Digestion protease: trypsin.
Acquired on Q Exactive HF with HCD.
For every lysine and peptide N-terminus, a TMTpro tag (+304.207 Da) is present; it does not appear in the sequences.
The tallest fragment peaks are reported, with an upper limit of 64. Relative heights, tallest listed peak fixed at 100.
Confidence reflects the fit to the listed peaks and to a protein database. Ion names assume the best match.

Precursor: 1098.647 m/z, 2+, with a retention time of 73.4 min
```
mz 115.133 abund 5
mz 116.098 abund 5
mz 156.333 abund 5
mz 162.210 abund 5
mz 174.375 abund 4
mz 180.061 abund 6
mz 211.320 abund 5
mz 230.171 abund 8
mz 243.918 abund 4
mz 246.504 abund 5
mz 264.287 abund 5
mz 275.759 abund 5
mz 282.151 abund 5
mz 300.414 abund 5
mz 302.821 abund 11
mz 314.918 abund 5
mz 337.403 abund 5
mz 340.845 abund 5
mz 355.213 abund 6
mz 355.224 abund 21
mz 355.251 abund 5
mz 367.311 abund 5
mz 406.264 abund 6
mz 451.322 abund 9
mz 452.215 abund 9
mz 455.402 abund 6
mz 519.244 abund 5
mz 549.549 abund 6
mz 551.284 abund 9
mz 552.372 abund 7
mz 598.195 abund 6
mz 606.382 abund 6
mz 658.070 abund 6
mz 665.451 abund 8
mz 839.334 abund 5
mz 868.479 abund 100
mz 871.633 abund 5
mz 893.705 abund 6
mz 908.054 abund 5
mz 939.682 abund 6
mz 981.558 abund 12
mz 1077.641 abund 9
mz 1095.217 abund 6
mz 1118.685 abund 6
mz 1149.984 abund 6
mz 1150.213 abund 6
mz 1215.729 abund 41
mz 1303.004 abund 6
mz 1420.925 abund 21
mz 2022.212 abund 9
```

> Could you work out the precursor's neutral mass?
Multiplying (m/z − 1.00728) by 2 gives a neutral mass of 2195.279 Da.

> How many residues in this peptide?
14 amino acid residues.

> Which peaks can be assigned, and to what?
451.322  y_1
552.372  y_2
665.451  y_3
1118.685  y_7
1215.729  y_8
406.264  b_1
606.382  b_3
868.479  b_5
981.558  b_6
452.215  internal PPQE
551.284  internal PPQEV

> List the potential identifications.
1. TISFDIPPQEVLTK (99%)

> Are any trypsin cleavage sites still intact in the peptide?
Missed cleavages: none.

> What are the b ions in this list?
b1, b3, b5 and b6.

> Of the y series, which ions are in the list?
y1, y2, y3, y7 and y8.